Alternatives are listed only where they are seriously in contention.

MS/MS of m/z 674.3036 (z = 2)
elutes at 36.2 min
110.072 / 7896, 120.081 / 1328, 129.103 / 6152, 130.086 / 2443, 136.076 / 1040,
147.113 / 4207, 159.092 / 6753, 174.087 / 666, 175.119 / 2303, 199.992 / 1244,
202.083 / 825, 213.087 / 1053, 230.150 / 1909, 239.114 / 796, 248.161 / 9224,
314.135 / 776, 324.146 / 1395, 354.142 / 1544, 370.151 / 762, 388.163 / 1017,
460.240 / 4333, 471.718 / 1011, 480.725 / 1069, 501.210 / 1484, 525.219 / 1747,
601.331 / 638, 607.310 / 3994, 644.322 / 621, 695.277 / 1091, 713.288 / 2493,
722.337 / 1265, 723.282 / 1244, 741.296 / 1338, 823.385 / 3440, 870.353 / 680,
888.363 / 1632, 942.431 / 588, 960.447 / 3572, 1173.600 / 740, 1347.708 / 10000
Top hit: NSWHTDFPDTK
Assignment confidence: 99%
Not ruled out: none
Chemical formula: C60H82N16O20
Intensity explained: 79%
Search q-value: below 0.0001
Stretches of unproven order: N1-S2, P8-D9
Interpreted peaks:
- immonium H, 110.072
- immonium F, 120.081
- y1-H2O, 129.103
- y1-NH3, 130.086
- y1, 147.113
- immonium W, 159.092
- a2, 174.087
- b2, 202.083
- internal PD, 213.087
- y2-H2O, 230.150
- internal HT, 239.114
- y2, 248.161
- internal PDT, 314.135
- internal WH, 324.146
- internal HTD, 354.142
- b3-H2O, 370.151
- b3, 388.163
- y4, 460.240
- y8-H2O 2+, 471.718
- y8 2+, 480.725
- internal HTDF, 501.210
- b4, 525.219
- y5, 607.310
- y6, 722.337
- b6-H2O, 723.282
- b6, 741.296
- y7, 823.385
- b7-H2O, 870.353
- b7, 888.363
- y8-H2O, 942.431
- y8, 960.447

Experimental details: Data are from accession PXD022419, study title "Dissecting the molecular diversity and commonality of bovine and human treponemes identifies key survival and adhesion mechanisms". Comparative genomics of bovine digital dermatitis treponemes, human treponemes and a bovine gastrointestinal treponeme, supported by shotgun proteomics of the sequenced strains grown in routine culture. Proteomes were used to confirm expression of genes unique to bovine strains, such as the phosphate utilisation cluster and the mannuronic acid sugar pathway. Recorded for this sample: organism: Treponema phagedenis; material: cell pellet. The peptides result from digestion with trypsin. Mass spectrometer used: Q Exactive.